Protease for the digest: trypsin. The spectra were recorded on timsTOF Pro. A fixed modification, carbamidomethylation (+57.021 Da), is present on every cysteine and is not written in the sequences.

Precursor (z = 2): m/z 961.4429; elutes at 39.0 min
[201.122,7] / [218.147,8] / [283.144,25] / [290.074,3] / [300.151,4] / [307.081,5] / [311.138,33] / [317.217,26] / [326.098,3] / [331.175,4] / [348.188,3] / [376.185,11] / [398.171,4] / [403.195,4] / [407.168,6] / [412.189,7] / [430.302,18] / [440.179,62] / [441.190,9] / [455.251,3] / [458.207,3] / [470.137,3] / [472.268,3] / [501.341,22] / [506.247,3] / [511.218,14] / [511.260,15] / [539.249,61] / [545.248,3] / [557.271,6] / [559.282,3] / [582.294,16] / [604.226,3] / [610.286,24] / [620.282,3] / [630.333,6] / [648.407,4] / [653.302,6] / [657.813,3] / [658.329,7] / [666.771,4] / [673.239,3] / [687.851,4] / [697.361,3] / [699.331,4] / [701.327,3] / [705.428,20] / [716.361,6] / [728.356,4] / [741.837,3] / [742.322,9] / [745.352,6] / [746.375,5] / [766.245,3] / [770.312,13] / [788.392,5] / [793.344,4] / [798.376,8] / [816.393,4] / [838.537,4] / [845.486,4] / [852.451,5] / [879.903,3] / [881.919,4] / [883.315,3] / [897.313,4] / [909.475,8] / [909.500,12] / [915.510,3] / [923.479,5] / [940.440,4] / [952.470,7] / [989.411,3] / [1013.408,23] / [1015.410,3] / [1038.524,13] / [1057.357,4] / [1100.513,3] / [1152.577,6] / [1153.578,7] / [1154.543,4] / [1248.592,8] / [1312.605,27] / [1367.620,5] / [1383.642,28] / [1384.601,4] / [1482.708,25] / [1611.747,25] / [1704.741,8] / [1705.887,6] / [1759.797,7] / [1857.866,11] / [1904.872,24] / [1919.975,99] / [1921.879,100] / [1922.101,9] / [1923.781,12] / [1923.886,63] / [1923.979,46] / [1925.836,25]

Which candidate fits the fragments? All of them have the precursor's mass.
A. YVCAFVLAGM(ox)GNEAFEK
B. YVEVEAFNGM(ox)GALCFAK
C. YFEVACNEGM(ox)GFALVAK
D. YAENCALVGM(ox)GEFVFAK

Answer: C (YFEVACNEGM(ox)GFALVAK). b and y ions matched to peaks: 1 for A, 4 for B, 23 for C and 3 for D.

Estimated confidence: almost certain, 99%
Annotated peaks:
1921.88: parent
440.18: b3
539.25: b4
311.14: b2
1383.64: y13
1312.61: y12
317.22: y3
1611.75: y15
283.14: a2
1482.71: y14
610.29: b5
1013.41: b8
501.34: y5
705.43: y7
430.30: y4
582.29: a5
511.26: y10-NH3(2+)
1038.52: y10
770.31: b6
376.19: internal FEV
742.32: a6
218.15: y2
1704.74: b15
909.48: y9
412.19: a3
1153.58: y11 iso1
201.12: y2-NH3
1152.58: y11
852.45: y8
845.49: y9-CH4SO
648.41: y6
455.25: y9(2+)
879.90: y16(2+)